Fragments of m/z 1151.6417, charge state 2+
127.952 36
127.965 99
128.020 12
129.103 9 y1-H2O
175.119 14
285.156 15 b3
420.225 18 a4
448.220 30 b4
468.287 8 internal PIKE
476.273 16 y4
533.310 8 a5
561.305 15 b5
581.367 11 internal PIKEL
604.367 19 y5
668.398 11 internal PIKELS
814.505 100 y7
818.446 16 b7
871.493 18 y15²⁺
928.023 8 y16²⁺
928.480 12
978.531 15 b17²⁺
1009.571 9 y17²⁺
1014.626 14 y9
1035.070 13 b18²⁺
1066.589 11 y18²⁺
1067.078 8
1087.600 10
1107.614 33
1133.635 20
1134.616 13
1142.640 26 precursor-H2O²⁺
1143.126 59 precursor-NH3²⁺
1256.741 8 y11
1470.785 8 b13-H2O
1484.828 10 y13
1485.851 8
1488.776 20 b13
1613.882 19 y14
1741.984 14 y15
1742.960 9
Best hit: VANYIKENNLESIPIKELSK
Match probability: 0.99
Not ruled out: none in contention
Modifications: none
Molecular formula: C103H172N26O33
Calculated monoisotopic mass: 2301.2580 Da
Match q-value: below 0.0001
Protein: Phenylalanine--tRNA ligase alpha subunit (pheS, Q6LX56)
Protein's organism: Methanococcus maripaludis
Measured neutral mass: 2301.269 Da
Order not fixed by the main ion series: V1-A2, L10-E11, S12-I13, P14-I15, S19-K20

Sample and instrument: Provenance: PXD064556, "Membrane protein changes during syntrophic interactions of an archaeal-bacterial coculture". The study covers Nitratidesulfovibrio vulgaris str. Hildenborough and Methanococcus maripaludis S2. The proteins underwent trypsin digestion. Acquired on Orbitrap Exploris 480 with HCD.